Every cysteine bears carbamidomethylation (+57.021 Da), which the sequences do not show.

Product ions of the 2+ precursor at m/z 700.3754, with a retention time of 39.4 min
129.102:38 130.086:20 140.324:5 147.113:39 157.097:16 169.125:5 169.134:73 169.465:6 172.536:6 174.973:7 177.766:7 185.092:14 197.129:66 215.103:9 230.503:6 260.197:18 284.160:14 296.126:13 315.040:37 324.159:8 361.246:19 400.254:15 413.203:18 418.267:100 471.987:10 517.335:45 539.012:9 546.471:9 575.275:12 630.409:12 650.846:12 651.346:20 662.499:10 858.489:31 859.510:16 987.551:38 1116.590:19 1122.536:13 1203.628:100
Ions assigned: 147.113 [y1 +K], 260.197 [y2 +L], 361.246 [y3 +T], 418.267 [y4 +G], 517.335 [y5 +V], 987.551 [y9], 1116.590 [y10 +E], 1203.628 [y11 +S], 650.846 [y12²⁺ +P], 197.129 [b2 +VP], 284.160 [b3 +S], 413.203 [b4 +E], 129.102 [y1-H2O], 130.086 [y1-NH3], 400.254 [y4-H2O], 1122.536 [b11-H2O], 169.134 [a2], 157.097 [int. VG], 185.092 [int. PS]
Proposed peptides:
1. VPSEENNLVGTLK: 0.99
Mods: none
Chemical formula: C60H102N16O22
Monoisotopic mass: 1398.7355 Da
Error: +0.6 ppm
Bond coverage: 9 of 12
From protein: Pre-rRNA-processing protein TSR1 homolog (TSR1, Q2NL82)
Protein positions: 261-273
Species: Homo sapiens
Neutral mass: 1398.736 Da
Residues whose order the peaks leave open: E5-L8

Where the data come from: Sample origin: Homo sapiens. The fragments were produced by HCD.